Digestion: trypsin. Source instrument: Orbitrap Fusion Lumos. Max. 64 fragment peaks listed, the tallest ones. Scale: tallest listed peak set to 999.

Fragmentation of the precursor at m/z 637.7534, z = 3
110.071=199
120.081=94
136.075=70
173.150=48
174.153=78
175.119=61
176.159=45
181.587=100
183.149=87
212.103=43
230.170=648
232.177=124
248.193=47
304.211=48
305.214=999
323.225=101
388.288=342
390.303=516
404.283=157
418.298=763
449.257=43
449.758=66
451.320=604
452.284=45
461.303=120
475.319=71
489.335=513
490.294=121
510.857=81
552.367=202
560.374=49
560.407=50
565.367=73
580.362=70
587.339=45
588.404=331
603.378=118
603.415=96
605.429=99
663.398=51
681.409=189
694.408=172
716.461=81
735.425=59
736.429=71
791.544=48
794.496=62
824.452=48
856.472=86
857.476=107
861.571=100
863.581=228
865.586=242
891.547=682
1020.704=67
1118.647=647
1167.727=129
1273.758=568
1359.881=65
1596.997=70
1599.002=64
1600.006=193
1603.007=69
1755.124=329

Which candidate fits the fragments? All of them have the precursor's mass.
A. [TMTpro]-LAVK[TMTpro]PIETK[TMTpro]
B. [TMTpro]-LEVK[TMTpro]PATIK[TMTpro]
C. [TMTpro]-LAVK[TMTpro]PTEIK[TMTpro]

A fits best. Matches among the b and y ions: 11 for A, 2 for B and 8 for C.

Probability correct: 0.99
Ion assignments:
- y1, 451.320
- y2, 552.367
- y3, 681.409
- y4, 794.496
- y5, 891.547
- b1, 418.298
- b2, 489.335
- b3, 588.404
- b4, 1020.704
- b4++, 510.857
- b7, 1359.881
- y3-H2O, 663.398
- a1, 390.303
- a3, 560.407
- int. AVK[TMTpro], 603.415
- cleaved tag, 305.214